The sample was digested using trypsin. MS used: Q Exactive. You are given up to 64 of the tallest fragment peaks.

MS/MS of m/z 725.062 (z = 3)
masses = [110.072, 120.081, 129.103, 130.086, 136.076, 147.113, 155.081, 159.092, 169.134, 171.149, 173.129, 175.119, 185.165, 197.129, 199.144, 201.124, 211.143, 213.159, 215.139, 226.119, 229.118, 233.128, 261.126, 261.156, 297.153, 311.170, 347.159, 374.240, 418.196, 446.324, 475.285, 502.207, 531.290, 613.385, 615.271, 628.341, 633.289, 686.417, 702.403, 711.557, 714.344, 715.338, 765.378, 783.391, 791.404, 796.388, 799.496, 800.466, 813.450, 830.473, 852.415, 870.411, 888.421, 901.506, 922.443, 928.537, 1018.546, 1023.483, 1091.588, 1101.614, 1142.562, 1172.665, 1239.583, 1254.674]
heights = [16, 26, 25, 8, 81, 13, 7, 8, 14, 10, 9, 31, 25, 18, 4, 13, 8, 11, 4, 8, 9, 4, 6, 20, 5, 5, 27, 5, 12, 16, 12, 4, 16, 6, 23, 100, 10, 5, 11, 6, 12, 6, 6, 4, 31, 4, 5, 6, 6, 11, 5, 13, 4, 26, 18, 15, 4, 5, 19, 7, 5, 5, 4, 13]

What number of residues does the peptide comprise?
It has 21 residues.

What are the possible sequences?
VLTGDLDSSLASLAQNLTINK (very strong, 99%)

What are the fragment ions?
129.103: y1-H2O; 130.086: y1-NH3; 147.113: y1; 185.165: a2; 213.159: b2; 261.156: y2; 374.240: y3; 475.285: y4; 702.403: y6; 783.391: b8-H2O; 813.450: y7-NH3; 830.473: y7; 870.411: b9-H2O; 888.421: b9; 901.506: y8; 1101.614: y10; 1172.665: y11; 1254.674: b13-H2O